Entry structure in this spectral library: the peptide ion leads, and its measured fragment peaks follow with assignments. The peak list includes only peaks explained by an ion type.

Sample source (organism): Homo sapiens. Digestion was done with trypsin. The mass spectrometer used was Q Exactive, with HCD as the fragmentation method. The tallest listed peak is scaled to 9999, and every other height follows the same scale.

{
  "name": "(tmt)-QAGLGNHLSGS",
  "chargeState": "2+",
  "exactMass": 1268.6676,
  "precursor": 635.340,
  "ms2": [[110.072, 9999, "immonium H"], [145.061, 150, "y_2-H2O"], [172.072, 148, "int GN"], [173.128, 112, "int LS-CO"], [201.123, 142, "int LS"], [223.155, 311, "int HL-CO"], [224.114, 307, "int NH-CO"], [230.170, 1204, "cleaved tag"], [232.093, 173, "y_3-H2O"], [251.150, 404, "int HL"], [252.109, 113, "int NH"], [330.233, 327, "a_1"], [358.228, 917, "b_1"], [401.270, 137, "a_2"], [429.265, 532, "b_2"], [445.241, 134, "b_7-H2O^2+"], [445.737, 347, "b_7-NH3^2+"], [454.250, 829, "b_7^2+"], [486.287, 1020, "b_3"], [571.376, 367, "a_4"], [599.371, 839, "b_4"], [656.392, 1164, "b_5"], [742.439, 682, "a_6"], [753.410, 129, "b_6-NH3"], [770.435, 4204, "b_6"], [879.498, 156, "a_7"], [890.467, 180, "b_7-NH3"], [907.492, 122, "b_7"]]
}
Confidence: near certain

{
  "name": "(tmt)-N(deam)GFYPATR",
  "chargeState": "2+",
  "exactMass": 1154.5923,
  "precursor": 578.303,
  "ms2": [[112.087, 1167, "immonium R-NH3"], [120.081, 942, "immonium F"], [136.076, 4782, "immonium Y"], [141.102, 943, "int PA-CO"], [157.108, 376, "y_1-H2O"], [158.092, 1893, "y_1-NH3"], [169.097, 1445, "int PA"], [173.092, 324, "int AT"], [175.119, 6679, "y_1"], [230.170, 6298, "cleaved tag"], [252.134, 400, "int PAT-H2O"], [259.140, 1909, "y_2-NH3"], [270.145, 1112, "int PAT"], [276.166, 512, "y_2"], [317.202, 392, "a_1"], [330.177, 418, "y_3-NH3"], [345.197, 9999, "b_1"], [402.217, 776, "b_2"], [427.230, 3186, "y_4-NH3"], [444.256, 1683, "y_4"], [521.292, 1350, "a_3"], [549.287, 3142, "b_3"], [590.293, 448, "y_5-NH3"], [607.321, 380, "y_5"], [684.355, 2058, "a_4"], [712.349, 3654, "b_4"], [811.409, 6733, "y_7"], [852.445, 388, "a_6"], [880.436, 875, "b_6"]]
}
Confidence: near certain

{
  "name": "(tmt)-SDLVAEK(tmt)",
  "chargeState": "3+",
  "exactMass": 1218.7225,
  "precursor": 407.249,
  "ms2": [[102.055, 695, "immonium E"], [173.092, 784, "int AE-CO"], [201.087, 217, "int AE"], [230.170, 1966, "cleaved tag"], [244.157, 514, "y_2-H2O^2+"], [289.207, 154, "a_1"], [317.202, 652, "b_1"], [359.249, 107, "y_1-NH3"], [376.275, 3894, "y_1"], [414.218, 175, "b_2-H2O"], [432.229, 9999, "b_2"], [487.307, 560, "y_2-H2O"], [505.318, 1983, "y_2"], [517.318, 929, "a_3"], [545.313, 4445, "b_3"], [558.343, 130, "y_3-H2O"], [576.355, 2446, "y_3"], [616.387, 363, "a_4"], [644.381, 810, "b_4"]]
}
Confidence: near certain

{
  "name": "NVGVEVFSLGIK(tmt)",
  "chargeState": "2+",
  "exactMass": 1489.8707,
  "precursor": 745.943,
  "ms2": [[102.055, 1355, "immonium E"], [120.081, 4714, "immonium F"], [157.097, 2690, "int VG"], [183.113, 819, "int SL-H2O"], [186.124, 6723, "a_2"], [197.092, 1224, "b_2-NH3"], [201.123, 1384, "int SL"], [214.118, 9999, "b_2"], [229.118, 1291, "int VE"], [230.170, 9564, "cleaved tag"], [235.108, 536, "int FS"], [254.113, 784, "b_3-NH3"], [256.165, 486, "int VGV"], [271.140, 4611, "b_3"], [286.139, 1907, "int GVE"], [342.214, 556, "a_4"], [353.181, 500, "b_4-NH3"], [370.208, 760, "b_4"], [376.275, 9301, "y_1"], [385.207, 624, "int VGVE"], [482.224, 625, "b_5-NH3"], [489.360, 2336, "y_2"], [499.251, 596, "b_5"], [546.381, 6918, "y_3"], [659.465, 2380, "y_4"], [893.565, 2605, "y_6"], [992.633, 791, "y_7"], [1121.675, 646, "y_8"]]
}
Confidence: near certain

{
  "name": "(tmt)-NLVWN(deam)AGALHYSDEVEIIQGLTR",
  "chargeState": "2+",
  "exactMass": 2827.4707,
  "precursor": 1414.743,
  "ms2": [[110.072, 2038, "immonium H"], [112.087, 260, "immonium R-NH3"], [136.076, 511, "immonium Y"], [158.092, 390, "y_1-NH3"], [159.092, 446, "immonium W"], [175.119, 1941, "y_1"], [230.170, 5815, "cleaved tag"], [259.140, 269, "y_2-NH3"], [273.134, 266, "int HY-CO"], [276.166, 423, "y_2"], [299.171, 302, "int IQG"], [301.129, 543, "int HY"], [316.218, 1631, "a_1"], [344.213, 9120, "b_1"], [429.302, 4145, "a_2"], [446.272, 944, "y_4"], [457.296, 9999, "b_2"], [528.370, 1461, "a_3"], [556.365, 7533, "b_3"], [574.331, 779, "y_5"], [687.413, 980, "y_6"], [714.449, 630, "a_4"], [742.444, 1207, "b_4"], [800.498, 1015, "y_7"], [857.470, 3610, "b_5"], [928.506, 438, "b_6"], [929.539, 518, "y_8"], [985.528, 511, "b_7"], [1028.607, 598, "y_9"], [1056.565, 561, "b_8"], [1157.651, 1088, "y_10"], [1169.652, 499, "b_9"], [1272.680, 265, "y_11"], [1359.710, 713, "y_12"], [1522.769, 658, "y_13"], [1659.831, 422, "y_14"], [1972.014, 549, "y_18"]]
}
Confidence: near certain